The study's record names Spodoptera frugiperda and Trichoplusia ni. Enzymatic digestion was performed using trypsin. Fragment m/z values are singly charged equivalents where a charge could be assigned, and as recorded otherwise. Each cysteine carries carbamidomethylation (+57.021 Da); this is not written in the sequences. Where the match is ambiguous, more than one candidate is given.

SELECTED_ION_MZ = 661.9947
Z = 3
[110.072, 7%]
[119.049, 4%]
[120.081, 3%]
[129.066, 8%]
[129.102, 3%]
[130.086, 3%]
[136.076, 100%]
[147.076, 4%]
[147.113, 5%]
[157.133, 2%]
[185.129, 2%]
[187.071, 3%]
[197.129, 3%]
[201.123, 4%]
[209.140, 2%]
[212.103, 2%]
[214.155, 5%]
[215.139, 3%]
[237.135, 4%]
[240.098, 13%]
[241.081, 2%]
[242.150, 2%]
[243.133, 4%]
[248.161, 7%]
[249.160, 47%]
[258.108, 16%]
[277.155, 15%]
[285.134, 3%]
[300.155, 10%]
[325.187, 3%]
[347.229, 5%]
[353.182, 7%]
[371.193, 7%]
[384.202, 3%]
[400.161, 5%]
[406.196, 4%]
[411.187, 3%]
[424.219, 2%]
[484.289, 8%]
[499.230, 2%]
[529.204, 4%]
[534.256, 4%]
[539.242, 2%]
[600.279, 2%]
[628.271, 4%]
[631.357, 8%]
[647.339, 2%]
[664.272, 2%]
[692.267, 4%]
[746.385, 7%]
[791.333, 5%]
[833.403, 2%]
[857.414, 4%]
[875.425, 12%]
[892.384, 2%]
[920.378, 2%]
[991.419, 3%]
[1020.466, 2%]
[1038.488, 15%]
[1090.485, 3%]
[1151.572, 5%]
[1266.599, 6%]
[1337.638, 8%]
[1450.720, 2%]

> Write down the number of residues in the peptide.
A total of 16 residues.

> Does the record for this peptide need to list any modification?
No modification to report.

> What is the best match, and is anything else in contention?
YLEQIADLYEDFHVTK (0.99)

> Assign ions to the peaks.
147.113 [y1], 248.161 [y2], 347.229 [y3], 484.289 [y4], 631.357 [y5], 746.385 [y6], 875.425 [y7], 1038.488 [y8], 1151.572 [y9], 1266.599 [y10], 1337.638 [y11], 1450.720 [y12], 277.155 [b2], 406.196 [b3], 534.256 [b4], 647.339 [b5], 833.403 [b7], 129.102 [y1-H2O], 130.086 [y1-NH3], 857.414 [y7-H2O], 249.160 [a2], 157.133 [internal-IA-CO], 185.129 [internal-IA], 187.071 [internal-AD], 201.123 [internal-VT], 209.140 [internal-HV-CO], 214.155 [internal-QI-CO], 215.139 [internal-LE-CO], 237.135 [internal-HV], 240.098 [internal-EQ-H2O], 242.150 [internal-QI], 243.133 [internal-LE], 258.108 [internal-EQ], 285.134 [internal-FH], 300.155 [internal-IAD], 353.182 [internal-LEQ-H2O], 371.193 [internal-LEQ], 384.202 [internal-FHV], 400.161 [internal-DFH], 499.230 [internal-DFHV], 529.204 [internal-EDFH], 110.072 [immonium H], 120.081 [immonium F], 136.076 [immonium Y]